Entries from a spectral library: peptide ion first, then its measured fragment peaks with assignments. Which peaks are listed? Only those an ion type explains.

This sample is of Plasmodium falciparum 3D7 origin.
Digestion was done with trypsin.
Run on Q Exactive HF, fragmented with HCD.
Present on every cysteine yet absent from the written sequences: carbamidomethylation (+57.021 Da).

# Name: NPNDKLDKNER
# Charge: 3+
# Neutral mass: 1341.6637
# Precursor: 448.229
# Ion m/z | I [%] | assignment
102.06 | 19 | imm E
112.09 | 13 | imm R-NH3
158.09 | 11 | y1-NH3
175.12 | 100 | y1
184.11 | 14 | a2
195.08 | 27 | b2-NH3
212.10 | 24 | b2
304.16 | 29 | y2
327.13 | 15 | int(PND)
387.71 | 18 | y6++
401.18 | 20 | y3-NH3
418.20 | 78 | y3
451.76 | 43 | y7++
546.30 | 88 | y4
557.28 | 12 | y9-H2O++
557.78 | 40 | y9-NH3++
566.29 | 45 | y9++
569.26 | 12 | b5
614.82 | 27 | y10++
661.32 | 87 | y5
774.40 | 69 | y6
Certainty: 99%